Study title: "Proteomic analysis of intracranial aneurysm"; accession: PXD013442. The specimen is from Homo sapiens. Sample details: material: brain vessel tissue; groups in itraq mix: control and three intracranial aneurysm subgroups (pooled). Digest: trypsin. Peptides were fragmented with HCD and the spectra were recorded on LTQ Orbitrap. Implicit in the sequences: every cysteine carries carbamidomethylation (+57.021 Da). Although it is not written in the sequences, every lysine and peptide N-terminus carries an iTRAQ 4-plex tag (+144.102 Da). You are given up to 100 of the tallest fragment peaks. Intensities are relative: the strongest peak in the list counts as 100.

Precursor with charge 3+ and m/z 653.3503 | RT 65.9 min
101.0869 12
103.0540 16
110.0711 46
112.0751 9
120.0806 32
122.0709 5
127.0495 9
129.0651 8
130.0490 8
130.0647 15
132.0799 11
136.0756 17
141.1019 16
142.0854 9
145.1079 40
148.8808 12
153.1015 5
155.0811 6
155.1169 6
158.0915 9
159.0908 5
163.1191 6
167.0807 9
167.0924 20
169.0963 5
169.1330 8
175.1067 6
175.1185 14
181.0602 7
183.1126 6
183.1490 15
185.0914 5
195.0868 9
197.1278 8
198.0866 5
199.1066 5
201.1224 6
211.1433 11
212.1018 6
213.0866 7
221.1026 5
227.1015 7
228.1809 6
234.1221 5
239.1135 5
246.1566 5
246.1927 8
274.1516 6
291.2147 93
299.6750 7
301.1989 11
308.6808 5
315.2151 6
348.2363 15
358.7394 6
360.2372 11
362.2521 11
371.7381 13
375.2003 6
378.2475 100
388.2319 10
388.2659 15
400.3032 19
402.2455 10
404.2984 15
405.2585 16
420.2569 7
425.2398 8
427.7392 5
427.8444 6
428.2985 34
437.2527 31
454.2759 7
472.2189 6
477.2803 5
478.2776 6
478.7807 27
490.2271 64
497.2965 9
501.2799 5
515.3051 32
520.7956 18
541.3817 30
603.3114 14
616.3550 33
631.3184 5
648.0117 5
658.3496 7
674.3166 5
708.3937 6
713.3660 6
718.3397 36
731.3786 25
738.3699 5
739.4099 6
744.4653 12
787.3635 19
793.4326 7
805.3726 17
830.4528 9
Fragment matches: 110.0711 -> imm H | 145.1079 -> tag ion | 183.1126 -> internal-SL-H2O | 183.1490 -> internal-LP-CO | 201.1224 -> internal-SL | 211.1433 -> internal-LP | 221.1026 -> internal-TH-H2O | 239.1135 -> internal-TH | 246.1566 -> a1 | 274.1516 -> b1 | 291.2147 -> y1 | 299.6750 -> y4-H2O^2 | 308.6808 -> y4^2 | 360.2372 -> y2-H2O | 375.2003 -> b2 | 378.2475 -> y2 | 425.2398 -> internal-PLVD | 472.2189 -> b3-H2O | 490.2271 -> b3 | 497.2965 -> y3-H2O | 515.3051 -> y3 | 520.7956 -> y8^2 | 603.3114 -> b4 | 616.3550 -> y4 | 713.3660 -> y5-H2O | 718.3397 -> b5 | 731.3786 -> y5 | 787.3635 -> b6-H2O | 805.3726 -> b6 | 830.4528 -> y6
Top hit: ETN[Deamidated]LDSLPLVDTHSK (prob. 99%)
Modified residues: deamidation on N3
Chemical formula: C79[13C]6H140N20[15N]2O30
Error: +2.2 ppm
Matched intensity: 48%
Protein's organism: Homo sapiens